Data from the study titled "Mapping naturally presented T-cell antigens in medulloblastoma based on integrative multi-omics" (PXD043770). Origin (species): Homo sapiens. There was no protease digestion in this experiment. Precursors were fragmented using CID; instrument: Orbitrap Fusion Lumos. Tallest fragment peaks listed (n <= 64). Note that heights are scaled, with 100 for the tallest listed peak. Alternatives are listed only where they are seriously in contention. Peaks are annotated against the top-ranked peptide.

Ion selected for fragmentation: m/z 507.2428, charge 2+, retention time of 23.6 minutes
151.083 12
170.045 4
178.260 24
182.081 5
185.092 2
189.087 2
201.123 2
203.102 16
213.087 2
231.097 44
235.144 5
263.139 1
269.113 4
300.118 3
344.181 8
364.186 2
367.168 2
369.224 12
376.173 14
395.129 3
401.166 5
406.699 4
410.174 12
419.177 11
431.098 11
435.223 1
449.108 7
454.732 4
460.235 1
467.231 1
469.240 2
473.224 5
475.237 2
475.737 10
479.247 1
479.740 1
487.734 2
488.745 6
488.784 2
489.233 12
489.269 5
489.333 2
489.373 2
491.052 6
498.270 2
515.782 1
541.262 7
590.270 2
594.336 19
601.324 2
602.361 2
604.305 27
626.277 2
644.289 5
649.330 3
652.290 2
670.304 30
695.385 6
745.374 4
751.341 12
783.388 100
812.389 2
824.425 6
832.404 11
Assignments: y1 at 182.08, a2 at 203.10, b2-18 at 213.09, b2 at 231.10, y2 at 269.11, b3 at 344.18, b7-18^2 at 364.19, b4 at 473.22, y5 at 541.26, b5 at 601.32, y6-18 at 652.29, y6 at 670.30, b7 at 745.37, y7 at 783.39, b8 at 832.40
Top hit: TEIEKGSSY (99%)
PTMs: none
Explained intensity: 46%
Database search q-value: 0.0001
Protein match: 1-acyl-sn-glycerol-3-phosphate acyltransferase gamma (AGPAT3, Q9NRZ7)
Location: 359-367
Species: Homo sapiens
Observed mass: 1012.471 Da
Order not fixed by the main ion series: T1-E2, G6-S7
Likely co-fragmented peptide: TSETPQPPR (2+), giving b2 at 189.09, y3 at 369.22, b4 at 419.18, y5 at 594.34, b6 at 644.29, y6 at 695.39, y7 at 824.43